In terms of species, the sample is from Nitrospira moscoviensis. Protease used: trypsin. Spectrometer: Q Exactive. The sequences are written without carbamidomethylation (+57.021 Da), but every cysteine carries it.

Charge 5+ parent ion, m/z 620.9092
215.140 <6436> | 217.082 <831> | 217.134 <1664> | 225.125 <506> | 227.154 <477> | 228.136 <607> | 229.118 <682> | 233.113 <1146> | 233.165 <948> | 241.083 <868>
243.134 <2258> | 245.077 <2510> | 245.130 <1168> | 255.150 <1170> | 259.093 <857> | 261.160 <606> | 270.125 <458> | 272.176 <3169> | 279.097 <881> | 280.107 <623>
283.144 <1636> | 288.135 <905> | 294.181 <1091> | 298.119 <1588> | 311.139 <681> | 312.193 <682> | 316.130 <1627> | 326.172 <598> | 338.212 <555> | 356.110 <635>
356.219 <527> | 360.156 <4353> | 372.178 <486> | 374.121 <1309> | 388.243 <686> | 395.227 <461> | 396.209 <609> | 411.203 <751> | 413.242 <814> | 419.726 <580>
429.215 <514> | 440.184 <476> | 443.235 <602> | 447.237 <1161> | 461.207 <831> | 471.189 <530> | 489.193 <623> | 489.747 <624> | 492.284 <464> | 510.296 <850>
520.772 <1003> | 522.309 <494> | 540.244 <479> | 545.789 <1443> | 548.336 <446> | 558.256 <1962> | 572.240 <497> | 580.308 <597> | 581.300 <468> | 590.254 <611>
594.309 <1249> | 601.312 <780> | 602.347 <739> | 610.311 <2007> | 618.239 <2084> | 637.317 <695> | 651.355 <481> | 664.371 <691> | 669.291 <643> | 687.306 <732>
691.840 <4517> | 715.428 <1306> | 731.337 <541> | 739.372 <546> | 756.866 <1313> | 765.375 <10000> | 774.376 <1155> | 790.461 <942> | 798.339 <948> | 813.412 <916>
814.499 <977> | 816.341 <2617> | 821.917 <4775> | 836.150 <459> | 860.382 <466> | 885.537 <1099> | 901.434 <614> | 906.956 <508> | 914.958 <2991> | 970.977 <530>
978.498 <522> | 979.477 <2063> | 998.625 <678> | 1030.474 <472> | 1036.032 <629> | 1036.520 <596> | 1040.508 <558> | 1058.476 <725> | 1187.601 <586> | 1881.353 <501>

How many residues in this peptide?
Number of residues: 24.

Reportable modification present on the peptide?
No, there is none to report.

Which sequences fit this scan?
ITPTPFDEEIEWIFYELWHHEGRR
Confidence: 0.99
Competing matches: nothing close

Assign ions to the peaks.
215.140 -> b2 | 294.181 -> b3-H2O | 312.193 -> b3 | 356.110 -> int. DEE-H2O | 360.156 -> int. PFD | 372.178 -> int. EEI | 374.121 -> int. DEE | 388.243 -> y3 | 395.227 -> b4-H2O | 396.209 -> y6++ | 411.203 -> int. IEW-H2O | 413.242 -> b4 | 429.215 -> int. IEW | 440.184 -> int. FYE | 461.207 -> int. WHH | 492.284 -> b5-H2O | 510.296 -> b5 | 545.789 -> y8++ | 558.256 -> int. EIEW | 590.254 -> int. WHHE | 601.312 -> y9-H2O++ | 610.311 -> y9++ | 637.317 -> y5-NH3 | 687.306 -> int. PTPFDE | 691.840 -> y10++ | 756.866 -> y11-NH3++ | 765.375 -> y11++ | 774.376 -> y6-NH3 | 813.412 -> y12-NH3++ | 821.917 -> y12++ | 901.434 -> b8 | 914.958 -> y13++ | 970.977 -> y14-NH3++ | 979.477 -> y14++ | 1030.474 -> b9 | 1036.032 -> y15++

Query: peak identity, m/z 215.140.
What appears at m/z 215.140 is b2, namely the first 2 residues (IT), charge 1+.

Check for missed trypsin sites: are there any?
1 missed: after R23.

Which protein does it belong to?
Putative octaheme cytochrome c (NITMOv2_1281, A0A0K2GA08), residues 371 to 394.